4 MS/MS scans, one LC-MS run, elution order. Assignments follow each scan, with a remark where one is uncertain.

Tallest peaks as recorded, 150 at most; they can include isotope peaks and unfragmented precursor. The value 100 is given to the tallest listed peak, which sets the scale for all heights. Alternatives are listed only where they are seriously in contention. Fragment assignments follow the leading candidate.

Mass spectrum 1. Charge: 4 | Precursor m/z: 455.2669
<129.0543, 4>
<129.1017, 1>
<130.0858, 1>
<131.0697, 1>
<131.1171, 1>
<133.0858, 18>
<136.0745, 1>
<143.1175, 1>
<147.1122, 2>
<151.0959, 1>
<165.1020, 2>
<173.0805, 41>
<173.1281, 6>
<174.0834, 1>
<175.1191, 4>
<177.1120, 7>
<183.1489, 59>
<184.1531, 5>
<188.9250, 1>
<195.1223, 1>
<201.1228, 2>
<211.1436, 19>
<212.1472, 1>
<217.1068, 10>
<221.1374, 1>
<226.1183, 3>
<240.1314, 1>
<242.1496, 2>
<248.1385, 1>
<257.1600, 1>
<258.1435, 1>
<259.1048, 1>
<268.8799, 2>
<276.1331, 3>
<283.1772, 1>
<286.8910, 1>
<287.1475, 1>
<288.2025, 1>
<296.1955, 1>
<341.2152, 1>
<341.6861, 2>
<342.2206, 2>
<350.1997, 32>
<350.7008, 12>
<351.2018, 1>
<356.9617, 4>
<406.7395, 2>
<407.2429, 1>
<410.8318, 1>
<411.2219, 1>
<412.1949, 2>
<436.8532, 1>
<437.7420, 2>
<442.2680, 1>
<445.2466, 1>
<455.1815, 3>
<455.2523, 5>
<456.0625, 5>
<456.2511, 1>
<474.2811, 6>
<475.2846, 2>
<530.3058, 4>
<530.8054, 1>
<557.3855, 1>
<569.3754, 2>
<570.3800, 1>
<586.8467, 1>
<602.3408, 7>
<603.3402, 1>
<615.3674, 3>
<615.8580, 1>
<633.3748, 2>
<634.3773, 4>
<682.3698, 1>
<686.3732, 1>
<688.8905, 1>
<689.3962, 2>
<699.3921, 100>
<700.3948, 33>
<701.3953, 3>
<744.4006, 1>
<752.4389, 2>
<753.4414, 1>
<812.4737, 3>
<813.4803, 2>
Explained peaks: [(147.1122, "y1"), (752.4389, "y7"), (530.3058, "y10^2"), (586.8467, "y11^2"), (688.8905, "y13^2"), (201.1228, "b2"), (442.2680, "b4"), (602.3408, "b11^2"), (129.1017, "y1-H2O"), (130.0858, "y1-NH3"), (257.1600, "y2-H2O"), (258.1435, "y2-NH3"), (744.4006, "y14-NH3^2"), (296.1955, "b3-H2O"), (173.1281, "a2"), (530.8054, "y10^2 M+1"), (753.4414, "y7 M+1")]
What it could be:
  LSLQFGIGLHHAGLVQK [0.90]
Monoisotopic mass: 1817.0312 Da; Protein match: RQC trigger complex helicase SLH1 (SLH1, P53327)

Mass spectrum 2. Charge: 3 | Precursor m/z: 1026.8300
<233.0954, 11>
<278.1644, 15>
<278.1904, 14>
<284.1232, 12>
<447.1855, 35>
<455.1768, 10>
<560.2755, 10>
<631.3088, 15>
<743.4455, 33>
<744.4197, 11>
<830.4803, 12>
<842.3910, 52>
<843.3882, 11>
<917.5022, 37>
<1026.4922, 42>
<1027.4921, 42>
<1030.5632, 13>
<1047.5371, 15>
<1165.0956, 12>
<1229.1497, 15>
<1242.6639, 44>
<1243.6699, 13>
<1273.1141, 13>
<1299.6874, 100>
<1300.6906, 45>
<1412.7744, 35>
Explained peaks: [(743.4455, "y7"), (830.4803, "y8"), (917.5022, "y9"), (1242.6639, "y12"), (1299.6874, "y13"), (1412.7744, "y14"), (233.0954, "b2"), (1243.6699, "y12 M+1"), (1300.6906, "y13 M+1")]
What it could be:
  MTSNTSESMTTASHSLIGPDLSSPLSTGIR [0.60]

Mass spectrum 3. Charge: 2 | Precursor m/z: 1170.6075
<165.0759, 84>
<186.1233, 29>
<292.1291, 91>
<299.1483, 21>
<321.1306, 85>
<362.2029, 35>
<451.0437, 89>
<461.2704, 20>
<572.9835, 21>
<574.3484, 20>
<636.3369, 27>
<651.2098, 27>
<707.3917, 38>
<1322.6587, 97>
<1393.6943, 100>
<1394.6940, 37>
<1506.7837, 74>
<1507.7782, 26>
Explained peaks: [(362.2029, "y3"), (461.2704, "y4"), (1322.6587, "y11"), (1393.6943, "y12"), (1506.7837, "y13"), (292.1291, "b2"), (1394.6940, "y12 M+1"), (1507.7782, "y13 M+1")]
What it could be:
  YQLSQTLLAYDNNIELVTNK [0.90]
Monoisotopic mass: 2339.2009 Da; Protein match: RQC trigger complex subunit CUE3 (CUE3, P53137)

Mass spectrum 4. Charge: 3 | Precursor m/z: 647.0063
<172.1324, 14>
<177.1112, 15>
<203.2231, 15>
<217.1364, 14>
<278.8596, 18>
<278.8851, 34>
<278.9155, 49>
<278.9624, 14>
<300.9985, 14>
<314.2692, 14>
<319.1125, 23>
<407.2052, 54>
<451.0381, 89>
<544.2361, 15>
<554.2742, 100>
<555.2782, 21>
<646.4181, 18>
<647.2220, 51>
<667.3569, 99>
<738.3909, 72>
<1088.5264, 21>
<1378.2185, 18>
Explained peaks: [(407.2052, "y3"), (554.2742, "y4"), (667.3569, "y5"), (738.3909, "y6"), (1088.5264, "b10"), (217.1364, "a2"), (555.2782, "y4 M+1")]
What it could be:
  MLATQLSLDDLALFMTR [0.90]
Monoisotopic mass: 1937.9955 Da; Protein match: Bud site selection protein 22 (BUD22, Q04347)

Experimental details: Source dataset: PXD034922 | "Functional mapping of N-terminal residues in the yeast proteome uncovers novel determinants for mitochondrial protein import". Organism(s): Saccharomyces cerevisiae. The study tests whether N-terminal acetyltransferases NatA, NatB and NatC bind translating ribosomes that make specific sets of proteins, especially mitochondrial precursors for NatC. Protein A-tagged catalytic subunits (Ard1p, Nat3p, Mak3p) were immunoprecipitated by selective translating ribosome affinity purification, with an untagged strain as control. Co-purified proteins were identified by label-free LC-MS/MS in two independent experiments. Conditions of this sample: strain: BY4741; material: cells; genotype: NAT3-protein A tagged; treatment: bait Nat3p (NatB); extract: IgG affinity purification of translating ribosomes (sel-TRAP). For digestion, trypsin was used. The instrument was Q Exactive, and the fragmentation method was HCD.